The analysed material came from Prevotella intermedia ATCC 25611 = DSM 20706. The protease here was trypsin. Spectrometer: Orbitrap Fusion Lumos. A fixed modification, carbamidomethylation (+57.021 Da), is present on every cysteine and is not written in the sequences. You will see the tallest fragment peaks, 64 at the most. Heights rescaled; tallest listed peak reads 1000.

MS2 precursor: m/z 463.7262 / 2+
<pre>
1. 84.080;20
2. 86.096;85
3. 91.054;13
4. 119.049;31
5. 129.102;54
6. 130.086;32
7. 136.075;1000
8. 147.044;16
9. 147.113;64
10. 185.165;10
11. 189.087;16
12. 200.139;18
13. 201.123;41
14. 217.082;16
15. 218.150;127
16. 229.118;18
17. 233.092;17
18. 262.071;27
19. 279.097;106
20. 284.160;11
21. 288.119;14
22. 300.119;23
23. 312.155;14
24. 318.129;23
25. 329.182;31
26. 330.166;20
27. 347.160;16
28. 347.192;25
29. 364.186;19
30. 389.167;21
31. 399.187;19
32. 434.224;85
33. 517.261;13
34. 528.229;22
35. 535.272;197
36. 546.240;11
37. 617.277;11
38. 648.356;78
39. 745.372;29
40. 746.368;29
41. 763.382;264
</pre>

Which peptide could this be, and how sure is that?
YN(deam)LTSEAK, near certain, 99%

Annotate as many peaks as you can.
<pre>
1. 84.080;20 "imm. K-NH3"
2. 86.096;85 "imm. L/I"
3. 91.054;13 "?"
4. 119.049;31 "?"
5. 129.102;54 "y1-H2O"
6. 130.086;32 "y1-NH3"
7. 136.075;1000 "imm. Y"
8. 147.044;16 "?"
9. 147.113;64 "y1"
10. 185.165;10 "?"
11. 189.087;16 "TS internal"
12. 200.139;18 "y2-H2O"
13. 201.123;41 "y2-NH3"
14. 217.082;16 "SE internal"
15. 218.150;127 "y2"
16. 229.118;18 "N(deam)L internal"
17. 233.092;17 "?"
18. 262.071;27 "b2-NH3"
19. 279.097;106 "b2"
20. 284.160;11 "?"
21. 288.119;14 "SEA internal"
22. 300.119;23 "TSE-H2O internal"
23. 312.155;14 "?"
24. 318.129;23 "TSE internal"
25. 329.182;31 "y3-H2O"
26. 330.166;20 "y3-NH3"
27. 347.160;16 "?"
28. 347.192;25 "y3"
29. 364.186;19 "a3"
30. 389.167;21 "TSEA internal"
31. 399.187;19 "?"
32. 434.224;85 "y4"
33. 517.261;13 "y5-H2O"
34. 528.229;22 "?"
35. 535.272;197 "y5"
36. 546.240;11 "?"
37. 617.277;11 "?"
38. 648.356;78 "y6"
39. 745.372;29 "y7-H2O"
40. 746.368;29 "?"
41. 763.382;264 "y7"
</pre>

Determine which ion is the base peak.
m/z: 136.075 | Ion: imm. Y | Description: the immonium ion of tyrosine

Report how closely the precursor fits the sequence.
Referenced to the computed m/z of 463.7269, the error is -1.5 ppm.